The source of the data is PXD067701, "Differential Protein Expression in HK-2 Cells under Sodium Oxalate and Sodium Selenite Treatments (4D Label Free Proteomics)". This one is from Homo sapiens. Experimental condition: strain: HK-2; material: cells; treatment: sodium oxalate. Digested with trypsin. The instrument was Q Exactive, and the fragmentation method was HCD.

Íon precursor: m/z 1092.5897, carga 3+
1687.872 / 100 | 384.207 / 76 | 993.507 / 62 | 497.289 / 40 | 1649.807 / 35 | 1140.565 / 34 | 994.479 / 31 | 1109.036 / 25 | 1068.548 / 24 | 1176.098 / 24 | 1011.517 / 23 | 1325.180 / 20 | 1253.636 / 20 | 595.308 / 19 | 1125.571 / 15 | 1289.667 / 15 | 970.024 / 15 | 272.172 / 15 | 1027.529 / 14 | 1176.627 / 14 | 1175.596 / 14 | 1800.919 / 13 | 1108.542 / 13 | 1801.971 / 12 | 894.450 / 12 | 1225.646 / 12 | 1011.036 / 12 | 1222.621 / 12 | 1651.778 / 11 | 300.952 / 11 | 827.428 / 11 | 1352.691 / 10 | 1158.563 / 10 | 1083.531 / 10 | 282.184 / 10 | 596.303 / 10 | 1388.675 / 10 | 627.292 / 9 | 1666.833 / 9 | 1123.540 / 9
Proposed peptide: LSVEAQAQVTLN[+0.9840]GVSKPEAVLFPVSDWHPR
Reliability: weak, 40%
Ion assignments:
mz,ion
272.172,y2
282.184,b3-H2O
595.308,y4
827.428,b8
993.507,y8
1011.036,y18++
1027.529,b10
1068.548,y19++
1123.540,y9-NH3
1140.565,y9
1175.596,y21++
1176.098,y21++ isotope
1253.636,y10
1352.691,y11